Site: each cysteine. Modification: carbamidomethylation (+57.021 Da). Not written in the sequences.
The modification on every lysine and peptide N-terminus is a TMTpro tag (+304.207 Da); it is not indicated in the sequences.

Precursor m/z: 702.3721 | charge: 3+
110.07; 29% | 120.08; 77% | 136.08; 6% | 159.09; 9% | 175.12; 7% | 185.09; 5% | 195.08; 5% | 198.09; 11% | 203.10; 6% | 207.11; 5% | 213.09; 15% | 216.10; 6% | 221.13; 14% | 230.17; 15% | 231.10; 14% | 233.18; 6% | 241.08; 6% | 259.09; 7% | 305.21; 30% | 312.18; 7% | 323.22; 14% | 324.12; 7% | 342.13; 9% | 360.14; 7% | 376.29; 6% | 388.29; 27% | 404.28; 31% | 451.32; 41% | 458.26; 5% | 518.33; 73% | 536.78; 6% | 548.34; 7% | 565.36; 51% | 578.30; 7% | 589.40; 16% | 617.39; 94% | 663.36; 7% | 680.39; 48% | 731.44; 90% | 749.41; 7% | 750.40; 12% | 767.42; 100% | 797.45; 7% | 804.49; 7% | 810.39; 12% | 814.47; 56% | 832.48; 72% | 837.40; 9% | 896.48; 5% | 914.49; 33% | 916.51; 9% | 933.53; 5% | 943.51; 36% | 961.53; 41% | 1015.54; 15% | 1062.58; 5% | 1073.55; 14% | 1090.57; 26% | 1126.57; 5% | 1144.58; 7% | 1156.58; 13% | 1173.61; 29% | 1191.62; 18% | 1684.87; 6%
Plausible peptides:
- VNVNTEETFSDNK | 99%
Modified residues: only the fixed ones | Theoretical neutral mass: 2104.0934 Da | Mass error: +0.5 ppm | Matched intensity: 83% | From protein: Adenomatous polyposis coli protein (Apc, P70478) | Taxon: Rattus norvegicus | Observed mass: 2104.094 Da | Residues whose order the peaks leave open: none
Peak assignments: 451.32 [y1 +K] | 565.36 [y2 +N] | 680.39 [y3 +D] | 767.42 [y4 +S] | 914.49 [y5 +F] | 1015.54 [y6 +T] | 1144.58 [y7 +E] | 404.28 [b1 +V] | 518.33 [b2 +N] | 617.39 [b3 +V] | 731.44 [b4 +N] | 832.48 [b5 +T] | 961.53 [b6 +E] | 1090.57 [b7 +E] | 1191.62 [b8 +T] | 548.34 [y2-NH3] | 663.36 [y3-NH3] | 749.41 [y4-H2O] | 750.40 [y4-NH3] | 896.48 [y5-H2O] | 1126.57 [y7-H2O] | 814.47 [b5-H2O] | 943.51 [b6-H2O] | 1073.55 [b7-NH3] | 1173.61 [b8-H2O] | 376.29 [a1] | 589.40 [a3] | 804.49 [a5] | 933.53 [a6] | 1062.58 [a7] | 198.09 [internal-NT-H2O] | 203.10 [internal-TE-CO] | 213.09 [internal-TE-H2O] | 216.10 [internal-NT] | 231.10 [internal-TE] | 241.08 [internal-EE-H2O] | 259.09 [internal-EE] | 342.13 [internal-TEE-H2O] | 360.14 [internal-TEE] | 120.08 [imm(F)] | 305.21 [cleaved tag]

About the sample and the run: The sample originates from Rattus norvegicus. Recorded for this sample: material: hippocampus; time: young adult (8 weeks old at start); tmt mix: ethanol gavage and water gavage rats; fraction: 19. Enzyme used for proteolysis: trypsin. The experiment used Q Exactive HF as its mass spectrometer.